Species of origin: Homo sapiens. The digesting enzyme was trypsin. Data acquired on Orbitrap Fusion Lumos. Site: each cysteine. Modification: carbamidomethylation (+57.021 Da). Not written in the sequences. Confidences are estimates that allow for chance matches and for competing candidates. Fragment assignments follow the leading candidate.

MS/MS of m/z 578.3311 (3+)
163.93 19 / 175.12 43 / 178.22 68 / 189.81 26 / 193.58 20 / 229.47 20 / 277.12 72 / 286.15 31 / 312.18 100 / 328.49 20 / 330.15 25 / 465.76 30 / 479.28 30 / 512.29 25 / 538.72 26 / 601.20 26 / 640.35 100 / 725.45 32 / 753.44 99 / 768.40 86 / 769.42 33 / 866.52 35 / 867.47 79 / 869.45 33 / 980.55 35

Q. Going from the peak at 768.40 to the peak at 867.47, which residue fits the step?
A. Gap 99.07: valine (V), residue mass 99.07.

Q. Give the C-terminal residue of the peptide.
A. That is arginine (R).

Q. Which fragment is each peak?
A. 175.12 = y1, 312.18 = y2, 768.40 = y6, 867.47 = y7, 980.55 = y8, 512.29 = b5, 640.35 = b6, 753.44 = b7, 866.52 = b8

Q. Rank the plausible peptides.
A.
1. RQGGIQLLVDLLDHR: 99%